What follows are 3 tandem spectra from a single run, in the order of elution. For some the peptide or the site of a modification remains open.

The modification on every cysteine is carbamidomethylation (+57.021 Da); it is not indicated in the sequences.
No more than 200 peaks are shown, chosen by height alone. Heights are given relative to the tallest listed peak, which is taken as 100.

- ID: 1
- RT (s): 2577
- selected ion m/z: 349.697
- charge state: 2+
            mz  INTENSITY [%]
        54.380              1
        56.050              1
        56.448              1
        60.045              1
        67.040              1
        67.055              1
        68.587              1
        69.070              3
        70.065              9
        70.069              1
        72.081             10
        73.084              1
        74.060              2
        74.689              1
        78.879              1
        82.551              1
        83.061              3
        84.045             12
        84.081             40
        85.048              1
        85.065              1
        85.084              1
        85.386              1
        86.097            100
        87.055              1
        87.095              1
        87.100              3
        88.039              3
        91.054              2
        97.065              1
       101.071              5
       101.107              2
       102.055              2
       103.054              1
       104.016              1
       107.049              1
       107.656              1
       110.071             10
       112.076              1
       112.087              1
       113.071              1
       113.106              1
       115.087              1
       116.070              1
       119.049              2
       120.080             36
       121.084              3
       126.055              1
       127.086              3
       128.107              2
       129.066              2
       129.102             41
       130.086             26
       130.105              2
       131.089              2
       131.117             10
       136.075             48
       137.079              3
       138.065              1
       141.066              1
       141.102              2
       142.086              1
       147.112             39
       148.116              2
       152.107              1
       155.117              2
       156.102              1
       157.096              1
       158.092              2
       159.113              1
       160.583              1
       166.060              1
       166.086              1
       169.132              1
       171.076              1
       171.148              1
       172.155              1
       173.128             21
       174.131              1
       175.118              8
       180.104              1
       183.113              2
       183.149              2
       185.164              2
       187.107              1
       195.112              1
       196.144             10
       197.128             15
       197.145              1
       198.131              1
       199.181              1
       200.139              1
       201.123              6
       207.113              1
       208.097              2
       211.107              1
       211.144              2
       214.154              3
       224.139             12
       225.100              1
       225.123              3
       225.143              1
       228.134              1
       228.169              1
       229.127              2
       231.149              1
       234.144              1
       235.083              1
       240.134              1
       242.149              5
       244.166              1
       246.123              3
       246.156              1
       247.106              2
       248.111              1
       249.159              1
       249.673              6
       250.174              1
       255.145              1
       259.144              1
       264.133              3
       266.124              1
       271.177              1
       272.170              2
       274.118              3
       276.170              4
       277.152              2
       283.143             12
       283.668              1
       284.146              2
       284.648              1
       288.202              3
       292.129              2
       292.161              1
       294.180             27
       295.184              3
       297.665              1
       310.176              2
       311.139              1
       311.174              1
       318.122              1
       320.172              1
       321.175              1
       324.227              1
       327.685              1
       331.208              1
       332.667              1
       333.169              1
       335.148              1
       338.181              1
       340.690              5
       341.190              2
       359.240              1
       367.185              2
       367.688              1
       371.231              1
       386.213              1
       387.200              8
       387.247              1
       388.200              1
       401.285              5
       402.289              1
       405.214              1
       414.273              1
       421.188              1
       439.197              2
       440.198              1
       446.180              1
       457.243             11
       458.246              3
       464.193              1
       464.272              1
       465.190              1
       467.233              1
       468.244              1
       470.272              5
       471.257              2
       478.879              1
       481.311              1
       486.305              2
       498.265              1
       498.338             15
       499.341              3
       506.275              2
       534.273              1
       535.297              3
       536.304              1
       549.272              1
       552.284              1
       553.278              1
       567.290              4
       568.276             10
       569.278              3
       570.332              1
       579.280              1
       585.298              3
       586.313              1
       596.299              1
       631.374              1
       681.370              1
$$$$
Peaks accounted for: no ion series assigned
Best hit: unidentified

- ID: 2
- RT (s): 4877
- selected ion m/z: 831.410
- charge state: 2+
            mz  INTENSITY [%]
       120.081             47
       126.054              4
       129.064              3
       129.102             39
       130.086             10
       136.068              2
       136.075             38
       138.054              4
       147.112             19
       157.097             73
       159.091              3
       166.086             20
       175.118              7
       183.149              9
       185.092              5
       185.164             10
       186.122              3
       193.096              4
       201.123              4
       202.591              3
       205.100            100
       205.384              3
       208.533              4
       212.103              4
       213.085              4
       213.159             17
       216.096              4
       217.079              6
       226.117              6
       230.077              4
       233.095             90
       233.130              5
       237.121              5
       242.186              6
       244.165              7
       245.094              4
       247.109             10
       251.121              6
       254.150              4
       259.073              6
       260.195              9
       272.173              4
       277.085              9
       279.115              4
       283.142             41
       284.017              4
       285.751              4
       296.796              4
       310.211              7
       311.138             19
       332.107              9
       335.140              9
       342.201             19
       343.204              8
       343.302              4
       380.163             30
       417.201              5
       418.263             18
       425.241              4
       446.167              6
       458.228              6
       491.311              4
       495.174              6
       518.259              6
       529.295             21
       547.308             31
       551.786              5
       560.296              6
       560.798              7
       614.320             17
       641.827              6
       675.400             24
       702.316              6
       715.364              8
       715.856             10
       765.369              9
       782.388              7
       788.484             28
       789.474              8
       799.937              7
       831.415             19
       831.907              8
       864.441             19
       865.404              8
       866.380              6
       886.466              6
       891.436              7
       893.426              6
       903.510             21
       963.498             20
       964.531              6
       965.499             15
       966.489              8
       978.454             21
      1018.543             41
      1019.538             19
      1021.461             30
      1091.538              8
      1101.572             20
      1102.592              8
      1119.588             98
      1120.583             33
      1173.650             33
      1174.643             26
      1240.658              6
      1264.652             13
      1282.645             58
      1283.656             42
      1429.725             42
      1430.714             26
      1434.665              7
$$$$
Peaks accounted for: no ion series assigned
Best hit: none found

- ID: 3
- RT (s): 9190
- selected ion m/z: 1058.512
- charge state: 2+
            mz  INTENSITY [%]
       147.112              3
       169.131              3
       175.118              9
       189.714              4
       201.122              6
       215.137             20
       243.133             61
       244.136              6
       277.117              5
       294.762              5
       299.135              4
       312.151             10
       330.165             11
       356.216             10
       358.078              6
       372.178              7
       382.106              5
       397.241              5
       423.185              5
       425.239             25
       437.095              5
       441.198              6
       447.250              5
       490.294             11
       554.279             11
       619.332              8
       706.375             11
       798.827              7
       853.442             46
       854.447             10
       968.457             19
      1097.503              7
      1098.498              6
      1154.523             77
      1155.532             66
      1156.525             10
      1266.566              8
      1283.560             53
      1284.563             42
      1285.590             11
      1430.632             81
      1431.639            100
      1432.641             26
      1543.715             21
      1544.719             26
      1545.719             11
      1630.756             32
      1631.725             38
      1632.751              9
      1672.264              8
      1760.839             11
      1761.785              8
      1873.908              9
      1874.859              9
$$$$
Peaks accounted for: no ion series assigned
Best hit: unassigned

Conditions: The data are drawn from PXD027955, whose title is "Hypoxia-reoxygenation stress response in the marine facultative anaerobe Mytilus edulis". Sampled organism(s): Mytilus edulis. Experimental condition: material: digestive gland mitochondria; extract: phosphoprotein enrichment; treatment: hypoxia-reoxygenation (10 min anoxia, 15 min reoxygenation). Proteins were proteolysed with trypsin. MS/MS acquired on Q Exactive.